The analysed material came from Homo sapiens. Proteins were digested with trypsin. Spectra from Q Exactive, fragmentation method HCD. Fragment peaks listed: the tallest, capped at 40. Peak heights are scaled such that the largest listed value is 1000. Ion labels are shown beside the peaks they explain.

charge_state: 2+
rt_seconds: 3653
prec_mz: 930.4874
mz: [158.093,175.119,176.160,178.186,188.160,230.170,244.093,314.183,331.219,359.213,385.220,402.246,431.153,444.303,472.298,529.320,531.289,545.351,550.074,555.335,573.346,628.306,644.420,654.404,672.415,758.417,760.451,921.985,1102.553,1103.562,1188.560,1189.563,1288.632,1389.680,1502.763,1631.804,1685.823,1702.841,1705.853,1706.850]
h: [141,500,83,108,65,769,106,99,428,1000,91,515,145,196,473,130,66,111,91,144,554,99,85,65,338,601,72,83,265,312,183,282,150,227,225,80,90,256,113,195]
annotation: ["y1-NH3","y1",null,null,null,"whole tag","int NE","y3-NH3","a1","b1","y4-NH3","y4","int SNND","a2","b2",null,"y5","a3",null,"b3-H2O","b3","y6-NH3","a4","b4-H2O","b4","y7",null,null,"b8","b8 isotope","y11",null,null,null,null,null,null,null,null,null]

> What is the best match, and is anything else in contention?
[TMT6plex]-ELTVSNNDINEAGVR - 0.99

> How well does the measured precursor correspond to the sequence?
The calculated value is m/z 930.4867, and the resulting error is +0.8 ppm.